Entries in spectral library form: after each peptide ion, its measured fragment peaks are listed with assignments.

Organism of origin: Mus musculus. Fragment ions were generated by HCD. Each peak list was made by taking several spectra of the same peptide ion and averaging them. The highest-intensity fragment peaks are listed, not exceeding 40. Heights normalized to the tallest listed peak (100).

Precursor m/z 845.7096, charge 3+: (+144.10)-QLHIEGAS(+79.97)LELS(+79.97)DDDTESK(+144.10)
110.0712 10 immonium H
136.0753 9
138.0549 13
145.1073 13 intact tag
163.1196 10
262.1580 9 b3++
273.1683 14 b1
283.1763 12
291.2155 37 y1
378.2468 68 y2
383.2241 19 b5++
386.2504 15 b2
411.7319 29 b6++
412.2284 13 b6++ 13C
447.2520 12 b7++
481.7618 100 b8-H3PO4++
489.2776 11 y3-H2O
495.3174 17 a3
507.2896 23 y3
523.3110 54 b3
524.3076 92
538.3034 25 b9-H3PO4++
602.8256 43 b10-H3PO4++
608.3327 36 y4
636.3951 28 b4
723.3650 25 y5
765.4362 32 b5
780.3867 10
822.4684 9 b6
838.3925 22 y6
893.5014 12 b7
953.4082 11 y7
962.5196 11 b8-H3PO4
1022.4374 24 y8-H3PO4
1050.4315 18
1075.6036 9 b9-H3PO4
1135.5198 38 y9-H3PO4
1204.6411 16 b10-H3PO4
1246.5530 11
1264.5593 13 y10-H3PO4
Reliability: firm

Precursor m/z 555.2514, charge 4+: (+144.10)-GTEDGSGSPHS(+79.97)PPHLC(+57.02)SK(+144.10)
110.0713 33 immonium H
235.1188 16 int PH
326.1838 14 y4++
337.1480 20
370.2333 15
378.2463 14 y2
432.2213 14 b3
461.8836 95 y10+++
490.8918 15 y11+++
491.7658 78 y7++
505.2549 27
506.3214 20
513.8826 28
521.9820 17
522.3113 21
523.2153 25 b14+++
526.2797 20 y8-H3PO4++
526.5034 13
530.7554 41 precursor-H3PO4++++
531.0065 59 precursor-H3PO4++++ 13C
535.2590 21
535.5090 34
538.2783 41 y3
546.5038 14
547.2462 34 b4
550.7485 75 precursor-H2O++++
550.9987 100 precursor-NH3++++
557.9150 19 y14+++
569.7455 30 b11-H3PO4++
594.8026 24 y9-H3PO4++
604.2720 20 b5
643.3321 26 y10-H3PO4++
643.8524 18
651.3602 21 y4
691.3017 16 b6
692.3193 41 y10++
748.3192 34 b7
773.3966 29
817.3344 19 b8-H2O
835.3518 36 b8
Reliability: firm